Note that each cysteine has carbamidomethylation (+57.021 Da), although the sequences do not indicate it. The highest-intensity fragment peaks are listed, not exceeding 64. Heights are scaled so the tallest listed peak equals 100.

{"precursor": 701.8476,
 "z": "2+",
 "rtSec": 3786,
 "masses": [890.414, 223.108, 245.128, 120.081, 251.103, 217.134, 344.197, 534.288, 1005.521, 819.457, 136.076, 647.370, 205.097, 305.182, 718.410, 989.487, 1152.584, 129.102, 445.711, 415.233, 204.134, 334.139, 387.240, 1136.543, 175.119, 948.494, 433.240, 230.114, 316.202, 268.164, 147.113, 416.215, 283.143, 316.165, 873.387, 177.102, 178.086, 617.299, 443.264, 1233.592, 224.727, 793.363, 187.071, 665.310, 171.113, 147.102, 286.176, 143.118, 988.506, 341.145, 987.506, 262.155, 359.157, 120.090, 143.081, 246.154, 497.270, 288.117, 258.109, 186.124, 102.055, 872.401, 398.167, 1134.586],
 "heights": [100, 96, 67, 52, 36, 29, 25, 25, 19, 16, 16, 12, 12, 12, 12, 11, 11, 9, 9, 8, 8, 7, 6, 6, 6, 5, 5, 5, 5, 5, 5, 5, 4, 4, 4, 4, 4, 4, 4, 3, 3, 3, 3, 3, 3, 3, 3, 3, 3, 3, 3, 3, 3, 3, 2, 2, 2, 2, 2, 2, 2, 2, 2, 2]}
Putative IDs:
  SYFGETAITQTGK (confidence 99%)
Modifications: none
Molecular formula: C62H95N15O22
Mass error: +2.2 ppm
Explained intensity: 55%
Backbone bonds with an ion: 11 of 12
Source protein: cGMP-dependent protein kinase (CPKG1, Q695H0)
Organism: Chlamydomonas reinhardtii
Observed mass: 1401.681 Da
Specificity: one end was not made by the enzyme
Order taken from the database: S1-Y2
Matched peaks:
102.055: imm. E
120.081: imm. F
129.102: y(1)-H2O
136.076: imm. Y
147.113: y(1)
177.102: int(FG-CO)
186.124: y(2)-H2O
187.071: int(GE)
204.134: y(2)
205.097: int(FG)
223.108: a(2)
230.114: int(TQ)
251.103: b(2)
268.164: int(TAI-H2O)
286.176: int(TAI)
288.117: int(GET)
305.182: y(3)
334.139: int(FGE)
359.157: int(GETA)
398.167: b(3)
415.233: y(4)-H2O
416.215: y(4)-NH3
433.240: y(4)
534.288: y(5)
647.370: y(6)
718.410: y(7)
819.457: y(8)
948.494: y(9)
987.506: y(10)-H2O
988.506: y(10)-H2O isotope
1005.521: y(10)
1134.586: y(11)-H2O
1152.584: y(11)

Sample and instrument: Biological source: Chlamydomonas reinhardtii. Conditions of this sample: strain: 21gr (CC-1690, mt+); genotype: wild type; material: cilia. Enzyme used for proteolysis: trypsin. Precursors were fragmented using HCD; instrument: Q Exactive HF.